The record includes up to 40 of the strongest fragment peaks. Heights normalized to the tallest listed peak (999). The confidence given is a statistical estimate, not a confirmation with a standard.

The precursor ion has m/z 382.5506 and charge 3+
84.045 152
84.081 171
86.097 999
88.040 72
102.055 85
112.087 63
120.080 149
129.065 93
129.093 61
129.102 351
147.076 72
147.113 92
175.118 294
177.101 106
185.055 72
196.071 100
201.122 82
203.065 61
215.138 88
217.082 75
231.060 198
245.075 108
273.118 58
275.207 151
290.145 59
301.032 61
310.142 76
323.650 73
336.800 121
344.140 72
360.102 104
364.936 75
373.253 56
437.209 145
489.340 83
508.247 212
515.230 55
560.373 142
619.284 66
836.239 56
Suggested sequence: LDDEIATIKK
Estimated probability: 98%
PTMs: none
Formula: C50H88N12O18
Precursor mass error: -3.5 ppm
Intensity explained: 49%
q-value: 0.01
Neutral mass: 1144.630 Da
Fragment matches: 84.045 -> E-H2O immonium, 84.081 -> K-NH3 immonium, 86.097 -> L/I immonium, 88.040 -> D immonium, 102.055 -> E immonium, 129.102 -> y(1)-H2O, 147.113 -> y(1), 201.122 -> a(2), 275.207 -> y(2), 344.140 -> b(3), 360.102 -> int DDE, 489.340 -> y(4), 560.373 -> y(5)

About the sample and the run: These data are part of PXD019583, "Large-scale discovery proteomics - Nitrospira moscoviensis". Derived from Nitrospira moscoviensis. Sample details: run type: fraction series; strain: M-1; genome: NZ_CP011801.1; material: cells; medium: NOB mineral salts medium with nitrite; setting: membrane bioreactor, steady state; extract: soluble protein fraction, high pH reversed-phase fractionated; fraction: high pH fraction 1. Digest: trypsin. Acquired on Q Exactive.